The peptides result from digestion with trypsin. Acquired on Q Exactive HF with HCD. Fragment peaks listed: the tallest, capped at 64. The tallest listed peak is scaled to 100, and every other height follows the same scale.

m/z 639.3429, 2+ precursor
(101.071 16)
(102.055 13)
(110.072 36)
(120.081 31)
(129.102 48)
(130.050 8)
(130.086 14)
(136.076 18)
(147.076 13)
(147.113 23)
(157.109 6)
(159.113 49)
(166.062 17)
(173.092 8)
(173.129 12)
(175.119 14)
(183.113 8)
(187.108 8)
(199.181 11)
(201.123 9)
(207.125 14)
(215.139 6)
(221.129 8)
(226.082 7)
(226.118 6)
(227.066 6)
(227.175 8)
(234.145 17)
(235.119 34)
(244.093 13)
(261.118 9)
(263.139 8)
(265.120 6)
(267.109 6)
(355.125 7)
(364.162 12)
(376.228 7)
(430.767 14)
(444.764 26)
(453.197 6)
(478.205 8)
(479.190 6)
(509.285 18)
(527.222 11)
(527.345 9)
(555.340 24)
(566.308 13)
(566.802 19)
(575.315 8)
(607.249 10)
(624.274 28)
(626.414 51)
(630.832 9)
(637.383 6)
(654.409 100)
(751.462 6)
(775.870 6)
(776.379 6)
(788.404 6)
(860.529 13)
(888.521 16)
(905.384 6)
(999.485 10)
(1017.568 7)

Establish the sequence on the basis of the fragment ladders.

With a charge of 2+, the precursor at m/z 639.3429 amounts to 1276.671 Da as a neutral molecule.

The y series goes from the C-terminus, and its starting value is water plus a proton (19.018):
y1 147.076: +128.058 = Q
y2 261.118: +114.042 = N
y4 527.222: +266.104 = a gap that could be E + H
y5 624.274: +97.052 = P
MH+ minus the last y ion: 653.40 = residues left unassigned

With a proton (1.007) as the starting point, the b ladder from the N-terminus reads:
b ion 555.340: +554.333 = residues left unassigned
b ion 654.409: +99.069 = V
b ion 751.462: +97.053 = P
b ion 888.521: +137.059 = H
b ion 1017.568: +129.047 = E
Delta (MH+ - H2O - last b): 242.10 = a gap that could be N + Q

Combined: [gap 554.333]VPHENQ. These steps give only the mass of each gap.

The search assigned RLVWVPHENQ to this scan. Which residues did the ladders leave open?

RLVW weighs 554.333, for the gap of 554.333.
Total: 1276.668 Da calculated, 1276.671 Da from the precursor.

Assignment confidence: 99%
Peaks accounted for: 147.08 y1 +Q, 261.12 y2 +N, 527.22 y4 +HE, 624.27 y5 +P, 555.34 b4, 654.41 b5 +V, 751.46 b6 +P, 888.52 b7 +H, 444.76 b7^2, 1017.57 b8 +E, 509.29 b8^2, 566.31 b9^2 +N, 130.05 y1-NH3, 244.09 y2-NH3, 607.25 y5-NH3, 637.38 b5-NH3, 527.35 a4, 626.41 a5, 860.53 a7, 630.83 precursor-NH3^2, 364.16 internal PHE, 478.21 internal PHEN, 101.07 imm Q, 102.06 imm E, 110.07 imm H